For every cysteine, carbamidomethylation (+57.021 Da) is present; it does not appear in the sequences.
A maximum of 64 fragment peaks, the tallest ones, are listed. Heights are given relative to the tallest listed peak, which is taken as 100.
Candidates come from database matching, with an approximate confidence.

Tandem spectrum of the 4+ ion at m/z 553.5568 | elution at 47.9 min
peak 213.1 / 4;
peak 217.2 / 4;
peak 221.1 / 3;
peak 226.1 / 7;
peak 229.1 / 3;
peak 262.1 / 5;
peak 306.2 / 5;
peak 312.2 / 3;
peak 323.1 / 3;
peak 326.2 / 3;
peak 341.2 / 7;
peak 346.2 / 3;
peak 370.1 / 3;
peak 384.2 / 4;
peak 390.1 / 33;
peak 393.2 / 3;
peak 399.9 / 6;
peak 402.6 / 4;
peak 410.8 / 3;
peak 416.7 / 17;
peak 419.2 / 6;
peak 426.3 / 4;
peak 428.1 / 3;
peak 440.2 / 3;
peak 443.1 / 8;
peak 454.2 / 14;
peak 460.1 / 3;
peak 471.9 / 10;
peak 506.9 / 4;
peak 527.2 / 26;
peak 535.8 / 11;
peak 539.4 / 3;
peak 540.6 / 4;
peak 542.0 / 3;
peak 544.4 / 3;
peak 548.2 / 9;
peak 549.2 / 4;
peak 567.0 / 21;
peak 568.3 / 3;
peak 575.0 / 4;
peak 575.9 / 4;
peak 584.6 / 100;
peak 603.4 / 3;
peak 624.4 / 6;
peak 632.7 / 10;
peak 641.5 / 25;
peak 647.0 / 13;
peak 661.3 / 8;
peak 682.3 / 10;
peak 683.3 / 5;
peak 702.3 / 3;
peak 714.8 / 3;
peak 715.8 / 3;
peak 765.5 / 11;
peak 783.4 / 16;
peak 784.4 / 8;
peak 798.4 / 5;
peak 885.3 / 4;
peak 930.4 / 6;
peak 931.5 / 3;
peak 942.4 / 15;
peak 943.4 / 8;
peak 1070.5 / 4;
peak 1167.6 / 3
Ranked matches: {"KIVILDTFNPQGSHLEIMR": "99%"}
Modified residues: none; Theoretical neutral mass: 2210.1882 Da; Explained intensity: 71%; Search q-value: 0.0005; Protein match: Uncharacterized protein YxbB (yxbB, P46326); Position in protein: 136-154; Measured neutral mass: 2210.198 Da; Specificity: one end was not made by the enzyme; Residues the ladder does not order: K1-V3, L5-D6, M18-R19
Interpreted peaks: y2 = 306.2 | b3-H2O = 323.1 | b3 = 341.2 | y10+++ = 390.1 | y3 = 419.2 | y7++ = 443.1 | b4 = 454.2 | y8++ = 471.9 | y9-NH3++ or y9-H2O++ = 527.2 | y9++ = 535.8 | a5 = 539.4 | y4 = 548.2 | y4 13C = 549.2 | y10++ = 584.6 | y11-NH3++ or y11-H2O++ = 632.7 | y11++ = 641.5 | y5 = 661.3 | b6 = 682.3 | b6 13C = 683.3 | y12++ = 714.8 | y13++ = 765.5 | b7 = 783.4 | b7 13C = 784.4 | y6 = 798.4 | y7 = 885.3 | b8 = 930.4 | b8 13C = 931.5 | y8 = 942.4 | y8 13C = 943.4 | y9 = 1070.5 | y10 = 1167.6

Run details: The sample was prepared from Bacillus subtilis subsp. subtilis NCIB 3610 = ATCC 6051 = DSM 10. Conditions of this sample: strain: NCIB 3610; material: pellicle biofilm cells; time: 32 h. The digesting enzyme was trypsin. Precursor fragmentation: HCD. The fragment scans are low resolution (about ±0.5 m/z).